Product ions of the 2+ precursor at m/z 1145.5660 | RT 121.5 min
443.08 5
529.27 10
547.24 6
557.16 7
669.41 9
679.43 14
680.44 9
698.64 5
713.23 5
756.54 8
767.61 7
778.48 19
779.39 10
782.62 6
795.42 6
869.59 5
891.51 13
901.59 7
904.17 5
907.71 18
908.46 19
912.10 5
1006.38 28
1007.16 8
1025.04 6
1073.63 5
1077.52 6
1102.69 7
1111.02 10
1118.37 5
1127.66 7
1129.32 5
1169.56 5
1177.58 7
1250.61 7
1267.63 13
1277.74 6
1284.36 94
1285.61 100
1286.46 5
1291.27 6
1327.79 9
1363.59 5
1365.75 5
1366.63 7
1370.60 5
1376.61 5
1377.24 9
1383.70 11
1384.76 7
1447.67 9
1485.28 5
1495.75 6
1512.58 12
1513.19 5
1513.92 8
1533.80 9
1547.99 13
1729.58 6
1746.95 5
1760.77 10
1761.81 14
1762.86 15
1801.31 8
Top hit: [Gln->pyro-Glu]-QQPTQLVEVPWNEQTPEQR
Confidence: high, 90%
Share of listed intensity explained: 40% | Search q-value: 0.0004 | Taxon: Escherichia coli | Observed mass: 2289.117 Da | Stretches of unproven order: Q1-L6, P10-T15, P16-R19
Assignments:
- 529.27: y_4
- 679.43: b_6
- 778.48: b_7
- 779.39: b_7 iso1
- 907.71: b_8
- 1006.38: b_9
- 1169.56: y_9-H2O
- 1267.63: y_10-NH3
- 1284.36: y_10
- 1365.75: y_11-H2O
- 1366.63: y_11-NH3
- 1383.70: y_11
- 1384.76: y_11 iso1
- 1495.75: y_12-NH3
- 1512.58: y_12
- 1761.81: b_15
- 1762.86: b_15 iso1

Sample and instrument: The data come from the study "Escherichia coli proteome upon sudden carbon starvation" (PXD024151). The sample analysed here came from Escherichia coli. Conditions of this sample: material: cells. Proteins were cut into peptides with trypsin. Peptides were fragmented with CID and the spectra were recorded on LTQ Orbitrap Elite. Low-resolution MS/MS; allow 0.5 m/z on fragment masses.